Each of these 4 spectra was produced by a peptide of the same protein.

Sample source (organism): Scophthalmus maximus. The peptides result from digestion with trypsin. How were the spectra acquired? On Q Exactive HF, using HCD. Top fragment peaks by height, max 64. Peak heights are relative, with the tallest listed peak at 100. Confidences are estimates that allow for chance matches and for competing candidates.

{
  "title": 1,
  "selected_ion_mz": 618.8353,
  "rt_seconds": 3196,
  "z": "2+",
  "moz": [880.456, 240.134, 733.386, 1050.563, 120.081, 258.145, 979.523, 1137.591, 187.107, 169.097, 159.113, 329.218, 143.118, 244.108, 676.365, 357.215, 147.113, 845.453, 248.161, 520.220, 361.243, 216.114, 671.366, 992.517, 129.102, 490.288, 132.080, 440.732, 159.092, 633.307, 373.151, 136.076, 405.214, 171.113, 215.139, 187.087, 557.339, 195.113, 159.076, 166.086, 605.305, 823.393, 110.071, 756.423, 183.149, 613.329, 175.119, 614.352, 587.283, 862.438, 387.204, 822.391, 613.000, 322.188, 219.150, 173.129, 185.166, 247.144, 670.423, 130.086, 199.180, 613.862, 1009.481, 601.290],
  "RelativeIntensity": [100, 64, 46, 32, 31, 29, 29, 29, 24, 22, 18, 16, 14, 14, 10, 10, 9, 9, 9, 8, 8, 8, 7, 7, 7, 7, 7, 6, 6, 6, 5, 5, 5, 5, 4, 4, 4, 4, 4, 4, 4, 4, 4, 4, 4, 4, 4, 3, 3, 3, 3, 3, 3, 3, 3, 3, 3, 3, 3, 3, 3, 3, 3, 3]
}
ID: VSAVFGWEITK
How sure: secure
Alternatives: none close
Fragment matches:
880.456,y7
240.134,b3-H2O
733.386,y6
1050.563,y9
120.081,imm. F
258.145,b3
979.523,y8
1137.591,y10
187.107,b2
169.097,b2-H2O
159.113,a2
329.218,a4
143.118,int. AV-CO
244.108,int. GW
676.365,y5
357.215,b4
147.113,y1
248.161,y2
520.220,int. FGWE
361.243,y3
216.114,int. GW-CO
129.102,y1-H2O
490.288,y4
440.732,y7^2
159.092,imm. W
373.151,int. GWE
405.214,int. SAVF
171.113,int. AV
215.139,int. IT
159.076,int. SA
862.438,y7-H2O
219.150,int. VF-CO
247.144,int. VF
130.086,y1-NH3

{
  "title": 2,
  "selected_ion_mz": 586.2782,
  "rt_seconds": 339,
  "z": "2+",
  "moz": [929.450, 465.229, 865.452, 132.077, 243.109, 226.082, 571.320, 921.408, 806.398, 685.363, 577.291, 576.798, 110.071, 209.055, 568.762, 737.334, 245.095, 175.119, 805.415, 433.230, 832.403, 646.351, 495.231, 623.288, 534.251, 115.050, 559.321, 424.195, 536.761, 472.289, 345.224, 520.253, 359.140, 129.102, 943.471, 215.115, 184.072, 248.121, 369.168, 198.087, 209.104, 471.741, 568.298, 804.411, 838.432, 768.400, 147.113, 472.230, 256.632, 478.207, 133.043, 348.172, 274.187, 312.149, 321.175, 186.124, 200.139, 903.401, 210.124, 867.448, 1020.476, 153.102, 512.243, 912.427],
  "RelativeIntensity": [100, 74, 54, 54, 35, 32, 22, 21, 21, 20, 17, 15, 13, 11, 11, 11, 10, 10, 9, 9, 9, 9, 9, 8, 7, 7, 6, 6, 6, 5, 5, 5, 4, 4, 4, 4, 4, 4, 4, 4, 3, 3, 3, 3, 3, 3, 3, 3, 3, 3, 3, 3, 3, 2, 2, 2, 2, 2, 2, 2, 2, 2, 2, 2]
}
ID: NQPM[Oxidation]NPEAVR
How sure: secure
Alternatives: none close
Fragment matches:
929.450,y8
465.229,y8^2
865.452,y8-CH4SO
243.109,b2
226.082,b2-NH3
571.320,y5
685.363,y6
245.095,int. PM[Oxidation]
175.119,y1
433.230,y8-CH4SO^2
832.403,y7
345.224,y3
520.253,y9-H2O^2
359.140,int. PM[Oxidation]N
215.115,a2
768.400,y7-CH4SO
274.187,y2
912.427,y8-NH3
Probably mixed in: HASQAQNVDC[Carbamidomethyl]SSPTVR (3+, m/z 586.27): b2 209.104, b4 424.195, y4 472.289, b5 495.231, y5 559.321, b6 623.288, y6 646.351, b7 737.334, y8 921.408, y9 1020.476

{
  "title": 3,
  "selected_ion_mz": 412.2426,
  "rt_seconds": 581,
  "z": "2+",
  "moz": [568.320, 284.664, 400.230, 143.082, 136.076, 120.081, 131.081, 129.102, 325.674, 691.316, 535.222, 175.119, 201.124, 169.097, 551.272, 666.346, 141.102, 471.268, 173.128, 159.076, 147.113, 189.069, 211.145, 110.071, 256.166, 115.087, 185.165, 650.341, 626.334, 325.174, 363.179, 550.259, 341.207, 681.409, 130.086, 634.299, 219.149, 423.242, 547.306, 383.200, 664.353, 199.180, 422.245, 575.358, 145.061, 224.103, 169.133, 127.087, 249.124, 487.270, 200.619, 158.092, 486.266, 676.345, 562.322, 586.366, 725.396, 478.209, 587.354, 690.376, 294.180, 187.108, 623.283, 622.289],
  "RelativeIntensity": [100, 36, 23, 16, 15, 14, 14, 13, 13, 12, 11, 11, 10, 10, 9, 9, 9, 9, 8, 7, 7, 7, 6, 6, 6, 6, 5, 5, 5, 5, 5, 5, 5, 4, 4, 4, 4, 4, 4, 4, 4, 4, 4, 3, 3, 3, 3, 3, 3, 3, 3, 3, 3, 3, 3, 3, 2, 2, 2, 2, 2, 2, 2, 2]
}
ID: AALPAPQR
How sure: secure
Alternatives: none close
Fragment matches:
568.320,y5
284.664,y5^2
400.230,y3
143.082,b2
175.119,y1
169.097,int. PA
141.102,int. PA-CO
471.268,y4
211.145,int. LP
256.166,b3
115.087,a2
341.207,y6^2
681.409,y6
383.200,y3-NH3
158.092,y1-NH3

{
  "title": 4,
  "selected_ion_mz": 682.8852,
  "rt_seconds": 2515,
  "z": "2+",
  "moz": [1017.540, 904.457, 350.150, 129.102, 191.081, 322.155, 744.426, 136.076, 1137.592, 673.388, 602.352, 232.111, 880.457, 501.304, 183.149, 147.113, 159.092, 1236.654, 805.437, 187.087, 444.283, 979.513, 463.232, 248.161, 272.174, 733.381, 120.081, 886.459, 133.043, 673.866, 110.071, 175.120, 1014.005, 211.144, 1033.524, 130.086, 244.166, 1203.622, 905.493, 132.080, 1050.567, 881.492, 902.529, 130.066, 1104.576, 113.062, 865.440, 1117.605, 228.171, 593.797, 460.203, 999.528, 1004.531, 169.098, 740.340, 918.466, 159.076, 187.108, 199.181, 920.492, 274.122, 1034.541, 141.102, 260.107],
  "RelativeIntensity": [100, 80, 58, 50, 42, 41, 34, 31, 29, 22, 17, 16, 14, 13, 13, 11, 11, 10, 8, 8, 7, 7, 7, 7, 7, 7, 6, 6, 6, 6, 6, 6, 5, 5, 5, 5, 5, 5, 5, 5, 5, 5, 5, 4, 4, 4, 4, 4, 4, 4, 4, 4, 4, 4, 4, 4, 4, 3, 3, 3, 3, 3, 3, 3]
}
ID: KVSAVFGWEITK
How sure: secure
Alternatives: none close
Fragment matches:
129.102,y1-H2O
1137.592,y10
880.457,y7
147.113,y1
159.092,imm. W
1236.654,y11
248.161,y2
733.381,y6
120.081,imm. F
211.144,b2-NH3
130.086,y1-NH3
1050.567,y9
1117.605,b10
228.171,b2
Probably mixed in: YWLC[Carbamidomethyl]AATGPSIK (2+, m/z 683.85): b2 350.150, y4 444.283, b3 463.232, y5 501.304, y6 602.352, y7 673.388, y8 744.426, y9 904.457, y10 1017.540, y11 1203.622

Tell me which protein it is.
Peroxisomal multifunctional enzyme type 2 (hsd17b4, A0A2U9BSZ8).

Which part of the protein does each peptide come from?
NQPMNPEAVR (259-268), AALPAPQR (478-485), KVSAVFGWEITK (643-654), VSAVFGWEITK (644-654).

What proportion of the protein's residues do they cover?
Of 734 residues, they cover 30 (4%).